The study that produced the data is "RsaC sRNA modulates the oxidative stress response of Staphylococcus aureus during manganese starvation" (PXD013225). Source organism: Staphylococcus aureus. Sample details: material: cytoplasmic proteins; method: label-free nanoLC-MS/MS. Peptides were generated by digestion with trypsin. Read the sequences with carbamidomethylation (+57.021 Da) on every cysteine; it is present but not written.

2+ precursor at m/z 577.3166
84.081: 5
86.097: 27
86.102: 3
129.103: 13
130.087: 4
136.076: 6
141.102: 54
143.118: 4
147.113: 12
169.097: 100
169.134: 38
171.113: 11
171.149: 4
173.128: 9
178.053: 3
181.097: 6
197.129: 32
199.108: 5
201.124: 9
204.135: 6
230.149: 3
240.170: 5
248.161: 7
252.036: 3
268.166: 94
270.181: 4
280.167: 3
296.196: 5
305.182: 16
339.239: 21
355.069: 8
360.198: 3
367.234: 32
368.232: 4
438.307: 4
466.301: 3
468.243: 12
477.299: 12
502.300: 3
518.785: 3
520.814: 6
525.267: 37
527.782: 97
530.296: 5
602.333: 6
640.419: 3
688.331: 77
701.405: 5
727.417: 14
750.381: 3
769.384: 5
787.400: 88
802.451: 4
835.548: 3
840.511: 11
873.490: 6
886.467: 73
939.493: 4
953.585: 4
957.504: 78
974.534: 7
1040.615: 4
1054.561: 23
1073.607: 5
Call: VPAVVYGYGTK (confidence 0.99)
PTMs: none; Error: +0.6 ppm; Share of listed intensity explained: 83%; From protein: Large ribosomal subunit protein bL25 (rplY, Q99WA2); Neutral mass: 1152.619 Da; Order not shown by the fragments: none
Fragment assignments: 84.08 K-17 immonium | 129.10 y(1)-18 | 130.09 y(1)-17 | 136.08 Y immonium | 141.10 int(PA-28) | 143.12 int(AV-28) | 147.11 y(1) | 169.10 int(PA) | 169.13 a(2) | 171.11 int(AV) | 197.13 b(2) | 230.15 y(2)-18 | 240.17 a(3) | 248.16 y(2) | 268.17 b(3) | 270.18 int(AVV) | 305.18 y(3) | 339.24 a(4) | 367.23 b(4) | 438.31 a(5) | 466.30 b(5) | 468.24 y(4) | 525.27 y(5) | 527.78 y(10)(2+) | 530.30 int(PAVVY) | 688.33 y(6) | 769.38 y(7)-18 | 787.40 y(7) | 886.47 y(8) | 939.49 y(9)-18 | 957.50 y(9) | 1054.56 y(10)